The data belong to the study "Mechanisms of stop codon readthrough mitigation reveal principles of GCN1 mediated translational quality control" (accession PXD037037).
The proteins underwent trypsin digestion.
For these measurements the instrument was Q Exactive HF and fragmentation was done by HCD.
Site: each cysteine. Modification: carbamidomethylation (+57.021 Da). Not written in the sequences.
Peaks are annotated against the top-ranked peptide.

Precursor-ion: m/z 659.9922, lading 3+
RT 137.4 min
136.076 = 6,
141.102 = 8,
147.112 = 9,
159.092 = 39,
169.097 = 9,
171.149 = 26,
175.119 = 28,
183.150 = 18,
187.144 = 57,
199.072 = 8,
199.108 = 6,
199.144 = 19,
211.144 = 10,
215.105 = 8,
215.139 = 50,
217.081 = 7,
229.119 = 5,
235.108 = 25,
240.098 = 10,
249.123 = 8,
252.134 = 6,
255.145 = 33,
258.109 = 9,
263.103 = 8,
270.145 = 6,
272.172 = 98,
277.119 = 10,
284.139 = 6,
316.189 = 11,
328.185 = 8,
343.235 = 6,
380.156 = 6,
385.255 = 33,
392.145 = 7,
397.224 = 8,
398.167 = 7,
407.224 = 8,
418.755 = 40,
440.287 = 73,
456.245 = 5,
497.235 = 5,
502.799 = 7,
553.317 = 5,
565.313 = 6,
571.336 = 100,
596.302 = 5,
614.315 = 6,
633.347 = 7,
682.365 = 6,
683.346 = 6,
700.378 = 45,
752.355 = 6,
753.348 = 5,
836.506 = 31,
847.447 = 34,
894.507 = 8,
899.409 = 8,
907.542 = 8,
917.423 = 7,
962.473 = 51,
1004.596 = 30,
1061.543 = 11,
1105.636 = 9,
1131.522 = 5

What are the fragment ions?
175.119  y(1)
272.172  y(2)
385.255  y(3)
571.336  y(4)
700.378  y(5)
847.447  y(6)
962.473  y(7)
1061.543  y(8)
199.144  b(2)
328.185  b(3)
456.245  b(4)
614.315  b(6)
917.423  b(9)
1131.522  b(11)
255.145  y(2)-NH3
682.365  y(5)-H2O
753.348  y(13)-NH3^2
596.302  b(6)-H2O
899.409  b(9)-H2O
171.149  a(2)
183.150  internal IP-CO
199.072  internal SE-H2O
211.144  internal IP
215.105  internal VD
217.081  internal SE
229.119  internal VE
235.108  internal DF-CO
240.098  internal EQ-H2O
249.123  internal FE-CO
258.109  internal EQ
263.103  internal DF
277.119  internal FE
392.145  internal DFE
397.224  internal WIP
159.092  imm(W)

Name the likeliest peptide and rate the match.
1. VVEQGTSSEVDFEWIPR - 99%
Further peaks fit a co-eluting peptide: TLTPAPWLPPVK [z=2] - y(1) 147.112, b(2) 215.139, b(3) 316.189, y(3) 343.235, y(4) 440.287, y(7) 836.506, y(8) 907.542, y(9) 1004.596, y(10) 1105.636